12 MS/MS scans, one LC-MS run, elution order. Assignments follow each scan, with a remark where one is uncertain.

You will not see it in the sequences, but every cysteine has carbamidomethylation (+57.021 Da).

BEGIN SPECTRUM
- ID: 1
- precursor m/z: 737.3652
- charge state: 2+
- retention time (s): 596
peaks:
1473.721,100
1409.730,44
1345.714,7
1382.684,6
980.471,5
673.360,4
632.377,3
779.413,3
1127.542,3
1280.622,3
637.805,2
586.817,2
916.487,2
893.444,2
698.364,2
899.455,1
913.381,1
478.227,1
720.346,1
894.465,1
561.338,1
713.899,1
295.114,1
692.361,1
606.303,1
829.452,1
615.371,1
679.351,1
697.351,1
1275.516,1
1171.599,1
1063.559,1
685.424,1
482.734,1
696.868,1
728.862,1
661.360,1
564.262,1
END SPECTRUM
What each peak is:
y(5): 561.338
y(6) +A: 632.377
y(7) +M[+15.9949]: 779.413
y(8) +N: 893.444
y(9) +S: 980.471
y(10) +F: 1127.542
y(11)++ +M[+15.9949]: 637.805
b(8): 913.381
y(8)-CH4SO: 829.452
y(9)-CH4SO: 916.487
p-NH3++: 728.862
p: 1473.721
Best match: KAM[+15.9949]FSNM[+15.9949]ASSLVR (good, 90%)

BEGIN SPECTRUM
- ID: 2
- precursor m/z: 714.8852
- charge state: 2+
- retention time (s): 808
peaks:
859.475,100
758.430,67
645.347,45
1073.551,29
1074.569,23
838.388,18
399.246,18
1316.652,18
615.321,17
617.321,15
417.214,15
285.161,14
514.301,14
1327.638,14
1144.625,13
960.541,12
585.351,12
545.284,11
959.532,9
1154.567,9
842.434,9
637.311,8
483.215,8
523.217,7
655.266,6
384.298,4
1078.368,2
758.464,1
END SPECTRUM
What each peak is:
y(5): 514.301
y(6) +M: 645.347
y(7) +I: 758.430
y(8) +T: 859.475
y(10) +DV: 1073.551
y(11) +A: 1144.625
b(3) +LGN: 285.161
y(8)-NH3: 842.434
Best match: LGNADVTIMAQAPK (good, 90%)

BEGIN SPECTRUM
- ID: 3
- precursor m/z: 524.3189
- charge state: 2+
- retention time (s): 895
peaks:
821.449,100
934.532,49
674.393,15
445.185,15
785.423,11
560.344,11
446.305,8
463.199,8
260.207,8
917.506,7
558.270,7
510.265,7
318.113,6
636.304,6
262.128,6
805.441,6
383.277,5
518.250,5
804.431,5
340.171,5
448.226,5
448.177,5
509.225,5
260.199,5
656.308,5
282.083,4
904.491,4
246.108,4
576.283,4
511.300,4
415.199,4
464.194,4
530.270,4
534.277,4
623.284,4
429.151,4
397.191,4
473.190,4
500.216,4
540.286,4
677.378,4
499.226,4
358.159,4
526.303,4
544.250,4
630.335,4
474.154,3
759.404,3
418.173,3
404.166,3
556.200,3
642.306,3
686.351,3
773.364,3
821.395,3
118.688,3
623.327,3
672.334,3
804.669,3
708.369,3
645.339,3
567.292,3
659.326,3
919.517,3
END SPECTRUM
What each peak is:
y(2) +LK: 260.199
y(4) +SV: 446.305
y(5) +N: 560.344
y(6) +N: 674.393
y(7) +F: 821.449
y(8) +L: 934.532
y(7)-NH3: 804.431
y(8)-NH3: 917.506
b(6)-NH3: 672.334
int(NNSV): 415.199
int(FNNS): 463.199
Best match: ILFNNSVLK (good, 90%)

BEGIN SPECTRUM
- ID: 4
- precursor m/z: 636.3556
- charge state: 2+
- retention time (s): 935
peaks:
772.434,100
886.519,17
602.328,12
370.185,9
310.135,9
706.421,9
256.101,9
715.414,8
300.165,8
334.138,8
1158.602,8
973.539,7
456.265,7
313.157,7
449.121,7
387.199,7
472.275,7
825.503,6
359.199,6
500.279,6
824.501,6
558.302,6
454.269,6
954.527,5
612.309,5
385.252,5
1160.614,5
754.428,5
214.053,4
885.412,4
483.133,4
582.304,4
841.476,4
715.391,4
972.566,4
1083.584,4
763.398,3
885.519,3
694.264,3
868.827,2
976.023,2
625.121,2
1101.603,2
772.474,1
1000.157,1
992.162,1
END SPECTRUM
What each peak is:
y(5): 602.328
y(6) +L: 715.414
y(7) +G: 772.434
y(8) +L: 885.519
y(9) +S: 972.566
y(10) +E: 1101.603
y(11) +G: 1158.602
b(5): 500.279
y(4)-NH3: 456.265
y(7)-H2O: 754.428
y(9)-H2O: 954.527
y(10)-H2O: 1083.584
Best match: LGESLGLENLAR (firm, 99%)

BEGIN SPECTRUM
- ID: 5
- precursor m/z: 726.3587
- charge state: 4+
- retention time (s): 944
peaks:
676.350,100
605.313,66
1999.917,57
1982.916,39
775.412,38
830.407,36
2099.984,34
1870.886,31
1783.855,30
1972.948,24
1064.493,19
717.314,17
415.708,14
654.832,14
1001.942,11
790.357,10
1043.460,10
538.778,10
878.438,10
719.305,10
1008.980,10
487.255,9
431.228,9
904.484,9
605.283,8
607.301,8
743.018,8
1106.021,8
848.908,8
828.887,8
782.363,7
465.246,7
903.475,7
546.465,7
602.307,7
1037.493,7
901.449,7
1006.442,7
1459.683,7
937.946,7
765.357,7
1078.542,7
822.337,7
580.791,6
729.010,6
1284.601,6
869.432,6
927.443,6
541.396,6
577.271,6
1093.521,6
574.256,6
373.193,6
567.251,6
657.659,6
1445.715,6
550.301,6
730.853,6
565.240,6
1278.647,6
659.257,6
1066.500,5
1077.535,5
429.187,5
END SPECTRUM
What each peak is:
y(5): 605.313
y(6) +A: 676.350
y(7) +V: 775.412
y(8) +Q: 903.475
y(13): 1459.683
y(19)++: 1093.521
b(5): 717.314
b(6) +I: 830.407
b(6)++: 415.708
b(7)++ +V: 465.246
b(8)++ +F: 538.778
b(14): 1783.855
b(15) +S: 1870.886
b(16) +E: 1999.917
b(17)++ +Q: 1064.493
b(18)+++ +V: 743.018
y(14)-NH3++: 790.357
b(15)-NH3++: 927.443
b(16)-NH3: 1982.916
int(AGMI): 373.193
Best match: MRHYEIVFMVHPDQSEQVAGMIER (good, 90%)

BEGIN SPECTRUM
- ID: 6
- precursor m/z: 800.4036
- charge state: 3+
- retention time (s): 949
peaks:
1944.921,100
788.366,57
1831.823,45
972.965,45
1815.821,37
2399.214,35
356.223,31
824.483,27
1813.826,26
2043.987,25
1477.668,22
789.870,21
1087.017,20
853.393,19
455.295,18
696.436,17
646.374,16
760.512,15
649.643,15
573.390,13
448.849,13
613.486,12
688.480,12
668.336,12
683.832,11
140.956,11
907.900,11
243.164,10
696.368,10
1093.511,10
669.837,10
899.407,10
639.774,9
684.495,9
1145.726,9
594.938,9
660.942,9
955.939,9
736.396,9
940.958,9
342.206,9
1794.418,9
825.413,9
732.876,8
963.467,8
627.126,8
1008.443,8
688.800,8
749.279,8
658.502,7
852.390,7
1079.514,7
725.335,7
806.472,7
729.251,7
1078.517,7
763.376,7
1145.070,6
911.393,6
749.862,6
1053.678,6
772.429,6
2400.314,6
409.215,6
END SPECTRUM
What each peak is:
y(7): 825.413
y(13)++: 788.366
y(14)++ +Q: 852.390
y(15) +Q: 1831.823
y(16) +L: 1944.921
y(16)++: 972.965
y(17) +V: 2043.987
y(18)++ +E: 1087.017
b(3) +ILE: 356.223
b(4) +V: 455.295
b(6) +LQ: 696.436
b(7) +Q: 824.483
y(15)-H2O: 1813.826
y(15)-NH3++: 907.900
y(18)-NH3++: 1078.517
b(7)-H2O: 806.472
p: 2399.214
int(LEV): 342.206
Best match: ILEVLQQPDCQHISAEDLYK (good, 90%)

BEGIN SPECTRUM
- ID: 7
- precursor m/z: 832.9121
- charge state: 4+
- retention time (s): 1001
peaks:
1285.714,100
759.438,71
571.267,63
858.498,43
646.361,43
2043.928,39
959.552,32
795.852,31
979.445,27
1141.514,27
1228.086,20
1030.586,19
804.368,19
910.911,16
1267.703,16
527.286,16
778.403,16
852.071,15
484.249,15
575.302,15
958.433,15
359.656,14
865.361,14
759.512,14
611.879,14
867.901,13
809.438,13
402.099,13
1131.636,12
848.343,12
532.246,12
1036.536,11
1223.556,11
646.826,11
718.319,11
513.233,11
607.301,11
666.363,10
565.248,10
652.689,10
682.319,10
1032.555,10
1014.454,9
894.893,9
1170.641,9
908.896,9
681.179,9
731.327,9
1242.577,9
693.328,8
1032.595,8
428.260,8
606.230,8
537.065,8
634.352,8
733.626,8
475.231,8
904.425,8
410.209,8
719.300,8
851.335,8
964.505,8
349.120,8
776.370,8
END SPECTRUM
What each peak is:
y(6): 646.361
y(7) +L: 759.438
y(8) +V: 858.498
y(9) +T: 959.552
y(10) +A: 1030.586
y(11) +T: 1131.636
y(13) +PG: 1285.714
b(6)++: 359.656
b(7) +F: 865.361
b(9) +IY: 1141.514
b(9)++: 571.267
b(16)++: 908.896
b(17)++ +V: 958.433
b(18) +Q: 2043.928
y(12)-H2O: 1170.641
y(13)-H2O: 1267.703
y(13)-H2O++: 634.352
y(19)-NH3++: 964.505
y(21)-NH3++: 1036.536
b(7)-NH3: 848.343
b(10)-NH3: 1223.556
int(SGGM[+15.9949]): 349.120
int(PGTATV): 527.286
Best match: QHGHEEFIYVSGGM[+15.9949]VEVQPGTATVLADTAIR (good, 90%)

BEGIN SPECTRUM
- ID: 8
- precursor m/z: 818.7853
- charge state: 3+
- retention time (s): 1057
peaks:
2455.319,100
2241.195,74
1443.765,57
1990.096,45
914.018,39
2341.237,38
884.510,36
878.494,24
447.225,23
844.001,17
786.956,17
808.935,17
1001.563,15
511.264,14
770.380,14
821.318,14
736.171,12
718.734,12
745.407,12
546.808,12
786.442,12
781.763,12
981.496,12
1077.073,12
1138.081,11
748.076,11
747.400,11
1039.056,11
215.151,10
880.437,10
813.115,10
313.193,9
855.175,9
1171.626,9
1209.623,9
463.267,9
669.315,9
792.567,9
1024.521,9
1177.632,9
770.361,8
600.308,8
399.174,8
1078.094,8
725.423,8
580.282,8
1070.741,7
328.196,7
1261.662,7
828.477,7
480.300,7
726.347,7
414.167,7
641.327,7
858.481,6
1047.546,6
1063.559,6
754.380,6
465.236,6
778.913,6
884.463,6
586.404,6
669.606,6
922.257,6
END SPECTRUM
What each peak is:
y(8): 884.510
y(13): 1443.765
y(14)++ +K: 786.442
y(16)++ +AL: 878.494
y(17)++ +A: 914.018
y(18) +Y: 1990.096
y(19)++ +Y: 1077.073
y(20)+++ +S: 747.400
y(21) +T: 2341.237
b(4): 465.236
b(7) +YAA: 770.380
y(4)-NH3: 463.267
y(5)-NH3: 600.308
b(4)-H2O: 447.225
b(11)-H2O: 1177.632
p-NH3+++: 813.115
int(SYY): 414.167
Best match: LTSYYAALKPSIDFGPLHVYAK (good, 90%)

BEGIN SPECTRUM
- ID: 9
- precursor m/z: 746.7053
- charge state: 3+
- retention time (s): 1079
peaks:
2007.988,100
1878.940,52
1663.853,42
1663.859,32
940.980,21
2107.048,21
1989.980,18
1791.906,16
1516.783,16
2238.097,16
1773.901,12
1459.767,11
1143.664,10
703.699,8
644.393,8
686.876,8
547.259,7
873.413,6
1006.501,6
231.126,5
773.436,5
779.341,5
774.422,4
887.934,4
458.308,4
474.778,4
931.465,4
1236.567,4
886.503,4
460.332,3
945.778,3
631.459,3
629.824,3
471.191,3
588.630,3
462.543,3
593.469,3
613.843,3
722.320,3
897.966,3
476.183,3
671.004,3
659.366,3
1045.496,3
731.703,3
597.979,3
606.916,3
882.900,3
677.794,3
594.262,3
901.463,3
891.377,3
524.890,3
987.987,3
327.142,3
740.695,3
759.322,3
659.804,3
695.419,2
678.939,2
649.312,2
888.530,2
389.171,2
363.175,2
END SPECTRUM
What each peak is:
y(4): 458.308
y(5) +W: 644.393
y(6) +E: 773.436
y(7) +L: 886.503
y(9) +KE: 1143.664
y(12)++ +GGD: 686.876
y(13) +S: 1459.767
y(14) +G: 1516.783
y(15) +F: 1663.853
y(16) +Q: 1791.906
y(17) +S: 1878.940
y(18) +E: 2007.988
y(19) +V: 2107.048
b(6): 722.320
b(7) +G: 779.341
y(16)-H2O: 1773.901
y(16)-NH3++: 887.934
y(17)-NH3++: 931.465
y(18)-H2O: 1989.980
p-H2O+++: 740.695
p: 2238.097
Best match: MVESQFGSGGDKELEWLIGR (firm, 99%)

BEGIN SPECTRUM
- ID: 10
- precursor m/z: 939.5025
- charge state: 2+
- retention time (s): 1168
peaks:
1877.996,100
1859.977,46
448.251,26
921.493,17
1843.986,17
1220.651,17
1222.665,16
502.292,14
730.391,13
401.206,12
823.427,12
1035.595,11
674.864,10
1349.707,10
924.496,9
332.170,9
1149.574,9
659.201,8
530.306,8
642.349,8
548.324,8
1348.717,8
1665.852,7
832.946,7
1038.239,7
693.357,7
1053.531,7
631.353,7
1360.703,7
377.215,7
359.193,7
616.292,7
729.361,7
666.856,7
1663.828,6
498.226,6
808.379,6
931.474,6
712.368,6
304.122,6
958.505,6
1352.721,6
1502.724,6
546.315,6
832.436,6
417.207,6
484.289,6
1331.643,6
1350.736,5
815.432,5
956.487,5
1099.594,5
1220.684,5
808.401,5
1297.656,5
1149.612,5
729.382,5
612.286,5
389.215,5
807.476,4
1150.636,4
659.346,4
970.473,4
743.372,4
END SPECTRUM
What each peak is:
y(7): 807.476
y(10) +NLD: 1149.612
y(11) +A: 1220.651
y(12) +Q: 1348.717
y(12)++: 674.864
y(15) +SDI: 1663.828
y(15)++: 832.436
b(7): 729.382
b(9) +NL: 956.487
y(3)-H2O: 359.193
y(15)-H2O++: 823.427
b(10)-H2O: 1053.531
p: 1877.996
Best match: LTSDIQANLDLFVAETK (fair, 65%) / LTSDIQANLDIFVAETK (speculative, 25%)
The sequence fits with Ile and with Leu.

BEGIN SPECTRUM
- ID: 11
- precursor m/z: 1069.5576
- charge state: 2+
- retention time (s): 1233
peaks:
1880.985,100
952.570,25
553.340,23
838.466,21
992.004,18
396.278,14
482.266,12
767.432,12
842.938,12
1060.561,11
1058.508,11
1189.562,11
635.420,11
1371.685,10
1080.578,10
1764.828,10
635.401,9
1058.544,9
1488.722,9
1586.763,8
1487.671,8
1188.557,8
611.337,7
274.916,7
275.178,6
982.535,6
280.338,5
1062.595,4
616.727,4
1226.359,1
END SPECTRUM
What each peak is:
y(10): 1058.508
y(13) +AIE: 1371.685
y(16)++ +VVD: 842.938
y(18) +PV: 1880.985
b(6): 553.340
b(8) +VD: 767.432
b(9) +A: 838.466
b(11) +IE: 1080.578
b(11)-H2O: 1062.595
p-H2O++: 1060.561
Best match: GVTPVVVDAIESTDAFYVAGK (good, 90%)

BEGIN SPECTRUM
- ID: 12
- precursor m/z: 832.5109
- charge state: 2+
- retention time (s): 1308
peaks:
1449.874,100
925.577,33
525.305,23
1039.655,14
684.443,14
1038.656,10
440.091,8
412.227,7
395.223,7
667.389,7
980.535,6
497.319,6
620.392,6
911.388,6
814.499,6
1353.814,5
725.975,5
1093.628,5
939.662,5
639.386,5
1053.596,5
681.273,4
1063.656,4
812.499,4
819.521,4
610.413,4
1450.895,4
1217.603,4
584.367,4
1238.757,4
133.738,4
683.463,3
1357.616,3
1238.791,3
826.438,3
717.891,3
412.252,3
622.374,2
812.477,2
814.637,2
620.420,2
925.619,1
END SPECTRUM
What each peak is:
y(5): 584.367
y(7) +EV: 812.477
y(8) +I: 925.577
y(9) +I: 1038.656
y(11) +SL: 1238.757
y(13) +PN: 1449.874
Best match: TIPNSLIIEVLNPIK (good, 90%)

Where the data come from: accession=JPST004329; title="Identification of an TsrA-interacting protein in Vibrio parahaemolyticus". Sample details: organism: Vibrio parahaemolyticus; strain: RIMD2210633. The peptides come from proteins digested with trypsin.